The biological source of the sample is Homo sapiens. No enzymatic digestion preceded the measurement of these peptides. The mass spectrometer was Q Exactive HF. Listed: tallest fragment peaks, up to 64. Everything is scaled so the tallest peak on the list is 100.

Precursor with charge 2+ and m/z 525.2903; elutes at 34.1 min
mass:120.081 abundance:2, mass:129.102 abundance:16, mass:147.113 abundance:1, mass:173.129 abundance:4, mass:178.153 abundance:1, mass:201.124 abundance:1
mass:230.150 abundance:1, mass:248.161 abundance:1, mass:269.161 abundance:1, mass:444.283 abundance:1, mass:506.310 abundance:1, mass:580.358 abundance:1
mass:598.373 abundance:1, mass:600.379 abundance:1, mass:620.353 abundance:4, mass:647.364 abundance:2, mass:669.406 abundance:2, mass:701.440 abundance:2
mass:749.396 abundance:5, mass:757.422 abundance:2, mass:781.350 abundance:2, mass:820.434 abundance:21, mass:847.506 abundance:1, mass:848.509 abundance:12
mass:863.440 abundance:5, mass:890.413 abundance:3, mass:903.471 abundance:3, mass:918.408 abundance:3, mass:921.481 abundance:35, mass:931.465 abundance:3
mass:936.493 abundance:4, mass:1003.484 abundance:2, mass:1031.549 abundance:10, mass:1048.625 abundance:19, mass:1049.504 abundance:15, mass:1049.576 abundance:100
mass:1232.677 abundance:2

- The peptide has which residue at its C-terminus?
  L/I = leucine or isoleucine.

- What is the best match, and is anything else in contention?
  1. KTAENFRAL (confidence 98%)

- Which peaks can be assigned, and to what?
  F immonium at 120.08, b2 at 230.15, y4 at 506.31, y5 at 620.35, y6 at 749.40, y7 at 820.43, y8-H2O at 903.47, y8 at 921.48, precursor at 1049.58

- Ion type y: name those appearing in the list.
  y4, y5, y6, y7 and y8.

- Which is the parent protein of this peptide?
  Peptidyl-prolyl cis-trans isomerase F, mitochondrial (PPIF, P30405), residues 73 to 81; number of other genes with the same peptide: 8.

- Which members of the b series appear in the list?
  b2.

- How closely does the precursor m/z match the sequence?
  The calculated m/z is 525.2905, so the error is -0.5 ppm.